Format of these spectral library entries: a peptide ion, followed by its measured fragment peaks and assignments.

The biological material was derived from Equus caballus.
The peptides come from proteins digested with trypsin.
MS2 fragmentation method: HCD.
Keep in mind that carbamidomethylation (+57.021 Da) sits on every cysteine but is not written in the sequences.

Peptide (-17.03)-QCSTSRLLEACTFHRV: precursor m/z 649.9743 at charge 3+
169.134 30
175.120 11
197.128 20
201.123 39
226.842 100
226.873 18
244.075 12 a2
246.154 6
272.071 15 b2
274.186 8 y2
311.170 7
343.141 8 b6-18^2
387.462 6
411.244 16 y3
483.155 7
558.314 16 y4
659.361 23 y5
703.278 30 b6
704.860 13
705.364 18
761.884 13
762.383 14
789.385 13
816.372 21 b7
819.399 15 y6
820.411 18
839.437 9
860.440 8
886.302 7
890.431 14 y7
929.455 18 b8
1019.467 10 y8
1058.491 23 b9
1129.553 11 b10
How sure: 99%

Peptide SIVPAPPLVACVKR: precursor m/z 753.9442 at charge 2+
155.082 6
159.077 4
159.092 6
166.062 4
169.097 20
169.135 5
171.150 6
173.129 56 a2
175.118 18 y1
183.150 5
195.112 7
197.128 6
201.123 61 b2
209.103 10
211.145 6
225.099 7
226.831 8
226.862 31
240.133 4
268.165 7 internal VPA
280.165 4
300.194 7 b3
337.677 3
407.269 6 internal PPLV
466.794 4
471.782 11 y8^2
472.284 25
484.231 9
520.309 44 y9^2
520.809 100
583.299 4
604.852 6
622.323 4
633.351 10 y5
635.350 4
659.356 5
732.412 8 y6
733.423 10
804.674 4
838.807 5
841.871 4
845.509 5 y7
846.507 8
866.507 5
942.557 11 y8
943.556 28
1039.608 21 y9
1040.618 35
1042.599 7
1111.644 8
1191.660 5
1193.598 4
1207.689 18 y11
1208.702 80
How sure: 99%